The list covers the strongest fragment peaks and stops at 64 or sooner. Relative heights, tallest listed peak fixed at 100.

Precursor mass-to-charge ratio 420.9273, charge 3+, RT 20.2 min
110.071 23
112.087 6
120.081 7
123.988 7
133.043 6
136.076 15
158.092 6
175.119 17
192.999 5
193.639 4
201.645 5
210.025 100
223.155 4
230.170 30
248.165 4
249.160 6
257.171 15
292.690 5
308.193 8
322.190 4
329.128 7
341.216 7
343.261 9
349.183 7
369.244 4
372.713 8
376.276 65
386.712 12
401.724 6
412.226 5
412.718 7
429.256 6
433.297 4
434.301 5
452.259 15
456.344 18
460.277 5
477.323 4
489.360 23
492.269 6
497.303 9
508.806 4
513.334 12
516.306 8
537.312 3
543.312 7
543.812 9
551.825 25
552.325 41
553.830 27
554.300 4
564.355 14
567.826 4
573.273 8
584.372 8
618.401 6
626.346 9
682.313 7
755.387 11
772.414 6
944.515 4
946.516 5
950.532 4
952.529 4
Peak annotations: y1 = 376.276 | whole tag = 230.170 | y2 = 489.360 | b5++ = 386.712 | b5-NH3 = 755.387 | b2-H2O = 497.303 | b4-NH3 = 626.346 | imm R-NH3 = 112.087 | y3 = 618.401 | b5 = 772.414 | b4++ = 322.190 | b1++ = 193.639
Possible sequences:
  [+229.1629]-REAGEIK[+229.1629] (high, 90%)
Mods: a TMT 6/10/11-plex tag on the N-terminus and a TMT 6/10/11-plex tag on K7 | Chemical formula: C49[13C]8H99N13[15N]2O16 | Monoisotopic mass: 1259.7603 Da | Intensity explained: 25% | Backbone bonds with an ion: 4 of 6 | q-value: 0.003 | From protein: Ubiquitin carboxyl-terminal hydrolase 45 (Usp45, Q8K387) | Protein's organism: Mus musculus | Observed mass: 1259.760 Da

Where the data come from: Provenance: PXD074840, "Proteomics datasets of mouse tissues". Species: Mus musculus. Sample details: strain: C57BL/6N; sex: male and female mixed in TMT set. Proteins were subjected to digestion with trypsin. The spectra come from Orbitrap Exploris 240, and fragmentation was by HCD.